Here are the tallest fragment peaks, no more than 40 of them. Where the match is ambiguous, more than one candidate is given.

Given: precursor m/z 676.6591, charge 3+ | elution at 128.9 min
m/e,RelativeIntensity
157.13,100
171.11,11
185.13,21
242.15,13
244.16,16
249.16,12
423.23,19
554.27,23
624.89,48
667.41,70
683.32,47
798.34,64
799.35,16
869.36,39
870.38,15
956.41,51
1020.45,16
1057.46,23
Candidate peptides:
- AITDLSLQETSADEMTFR [0.90]
Modified residues: none; Chemical formula: C85H138N22O33S; Theoretical neutral mass: 2026.9517 Da; Error: +1.8 ppm
Fragment matches:
157.13: a2
798.34: y6
956.41: y8
683.32: y5
554.27: y4
1057.46: y9
185.13: b2
423.23: y3
242.15: internal LQ

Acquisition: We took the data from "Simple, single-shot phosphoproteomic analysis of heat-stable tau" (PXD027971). The study's record names Macaca mulatta and Rattus norvegicus. Sample conditions: material: dorsolateral prefrontal cortex; time: 7 years of age; age group: young; extract: heat-stable fraction, total lysate (unenriched). Digested with trypsin. The spectra were recorded on Q Exactive.